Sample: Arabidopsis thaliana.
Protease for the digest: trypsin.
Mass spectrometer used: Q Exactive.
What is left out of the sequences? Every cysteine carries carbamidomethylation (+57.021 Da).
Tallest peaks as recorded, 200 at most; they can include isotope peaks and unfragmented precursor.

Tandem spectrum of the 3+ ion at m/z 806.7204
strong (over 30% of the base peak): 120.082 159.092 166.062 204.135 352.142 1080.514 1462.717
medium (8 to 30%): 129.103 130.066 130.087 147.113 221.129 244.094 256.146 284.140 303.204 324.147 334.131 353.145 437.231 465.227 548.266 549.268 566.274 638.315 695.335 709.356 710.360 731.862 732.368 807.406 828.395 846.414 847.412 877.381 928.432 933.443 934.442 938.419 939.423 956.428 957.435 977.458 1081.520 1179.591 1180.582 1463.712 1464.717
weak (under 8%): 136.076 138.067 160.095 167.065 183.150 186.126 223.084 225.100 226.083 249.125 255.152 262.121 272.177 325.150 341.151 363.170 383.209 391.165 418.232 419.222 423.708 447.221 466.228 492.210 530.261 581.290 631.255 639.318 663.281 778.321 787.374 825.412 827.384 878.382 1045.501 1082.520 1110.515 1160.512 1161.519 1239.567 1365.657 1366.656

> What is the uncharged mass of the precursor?
Subtract 1.00728 from the m/z and multiply the result by 3: 2417.139 Da.

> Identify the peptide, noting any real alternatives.
1. [+27.9949]-HWITFNEPWVFSHAGYDVGK | 90%

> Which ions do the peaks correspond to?
120.08 = immonium F; 129.10 = y1-H2O+; 130.09 = y1-NH3+; 136.08 = immonium Y; 138.07 = a1+; 147.11 = y1+; 159.09 = immonium W; 160.10 = immonium W isotope; 166.06 = b1+; 167.07 = b1+ isotope; 186.13 = y2-H2O+; 204.14 = y2+; 221.13 = internal-TF-CO; 225.10 = internal-SH; 226.08 = internal-NE-H2O; 244.09 = internal-NE; 249.13 = internal-TF; 256.15 = internal-PW-CO; 262.12 = internal-FN; 284.14 = internal-PW; 303.20 = y3+; 324.15 = a2+; 325.15 = a2+ isotope; 334.13 = b2-H2O+; 352.14 = b2+; 353.15 = b2+ isotope; 363.17 = internal-TFN; 383.21 = internal-PWV; 391.17 = internal-FNE; 418.23 = y4+; 423.71 = y8++; 437.23 = a3+; 447.22 = b3-H2O+; 465.23 = b3+; 466.23 = b3+ isotope; 492.21 = internal-TFNE; 548.27 = b4-H2O+; 549.27 = b4-H2O+ isotope; 566.27 = b4+; 581.29 = y5+; 638.32 = y6+; 639.32 = y6+ isotope; 695.34 = b5-H2O+; 709.36 = y7+; 710.36 = y7+ isotope; 731.86 = y13++; 732.37 = y13++ isotope; 787.37 = y14-H2O++; 827.38 = b6+; 828.40 = y8-H2O+; 846.41 = y8+; 847.41 = y8+ isotope; 928.43 = a7+; 933.44 = y9+; 934.44 = y9+ isotope; 938.42 = b7-H2O+; 939.42 = b7-H2O+ isotope; 956.43 = b7+; 957.44 = b7+ isotope; 977.46 = y17++; 1080.51 = y10+; 1081.52 = y10+ isotope; 1082.52 = y10+ 2nd isotope; 1179.59 = y11+; 1239.57 = b9+; 1365.66 = y12+; 1366.66 = y12+ isotope; 1462.72 = y13+; 1463.71 = y13+ isotope; 1464.72 = y13+ 2nd isotope

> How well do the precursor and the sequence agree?
Theoretical m/z = 806.7149, thus error = +6.8 ppm.

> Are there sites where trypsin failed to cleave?
None.